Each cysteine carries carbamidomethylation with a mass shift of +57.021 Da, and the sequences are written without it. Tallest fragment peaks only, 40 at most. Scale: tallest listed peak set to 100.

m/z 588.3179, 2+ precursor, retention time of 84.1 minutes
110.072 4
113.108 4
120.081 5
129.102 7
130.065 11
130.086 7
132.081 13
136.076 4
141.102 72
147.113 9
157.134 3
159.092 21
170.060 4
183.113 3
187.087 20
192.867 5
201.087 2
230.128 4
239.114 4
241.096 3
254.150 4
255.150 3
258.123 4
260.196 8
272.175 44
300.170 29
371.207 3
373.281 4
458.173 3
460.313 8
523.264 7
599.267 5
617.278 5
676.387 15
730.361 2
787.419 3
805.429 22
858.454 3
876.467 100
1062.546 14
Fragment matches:
ion	m/z
y1 +K	147.113
y2 +L	260.196
y3 +L	373.281
y4 +S	460.313
y6 +SE	676.387
y7 +E	805.429
y8 +A	876.467
y9 +W	1062.546
b2 +LW	300.170
b3 +A	371.207
y1-H2O	129.102
y1-NH3	130.086
y7-H2O	787.419
y8-H2O	858.454
y9-NH3 2+	523.264
a2	272.175
internal-AE	201.087
internal-WA-CO	230.128
internal-WA	258.123
imm. W	159.092
Candidate sequences:
- LWAESESLLK | 0.99
Modified residues: none; Precursor mass error: -1.8 ppm; Explained intensity: 64%; Cleavages seen: 8 of 9; Order taken from the database: S5-E6

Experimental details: The specimen is from Homo sapiens. The sample: extract: depleted plasma, basic reversed-phase peptide fraction; fraction: 4. These are HCD spectra.